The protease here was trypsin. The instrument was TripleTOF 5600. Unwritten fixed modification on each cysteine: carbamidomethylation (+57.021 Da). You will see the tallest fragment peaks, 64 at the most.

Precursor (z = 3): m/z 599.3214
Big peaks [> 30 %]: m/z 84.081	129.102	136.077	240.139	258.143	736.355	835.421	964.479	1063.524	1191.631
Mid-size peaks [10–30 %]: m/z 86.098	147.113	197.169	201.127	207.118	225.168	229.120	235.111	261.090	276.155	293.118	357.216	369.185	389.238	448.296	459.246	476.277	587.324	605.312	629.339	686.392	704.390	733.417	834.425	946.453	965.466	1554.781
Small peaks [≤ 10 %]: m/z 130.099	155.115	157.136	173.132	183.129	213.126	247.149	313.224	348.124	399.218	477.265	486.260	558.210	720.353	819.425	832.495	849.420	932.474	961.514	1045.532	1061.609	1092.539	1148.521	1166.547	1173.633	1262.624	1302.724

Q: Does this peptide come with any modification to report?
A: No, none to report.

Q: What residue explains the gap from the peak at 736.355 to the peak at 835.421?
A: For a gap of 99.066, the match is valine (V), with residue mass 99.068.

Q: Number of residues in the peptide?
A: The peptide has 15 residues.

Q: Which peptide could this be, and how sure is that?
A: {"KLAYEKVEVMESIEK": 0.99}

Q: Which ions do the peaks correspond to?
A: 147.113 is y1, 276.155 is y2, 389.238 is y3, 605.312 is y5, 736.355 is y6, 835.421 is y7, 964.479 is y8, 1063.524 is y9, 1554.781 is y13, 834.425 is y14^2+, 313.224 is b3, 476.277 is b4, 733.417 is b6, 832.495 is b7, 1191.631 is b10, 129.102 is y1-18, 258.143 is y2-18, 459.246 is y4-17, 946.453 is y8-18, 1045.532 is y9-18, 587.324 is b5-18, 1173.633 is b10-18, 229.120 is int(VE), 261.090 is int(ME), 348.124 is int(MES), 357.216 is int(EKV), 84.081 is immonium K-17, 86.098 is immonium L/I, 136.077 is immonium Y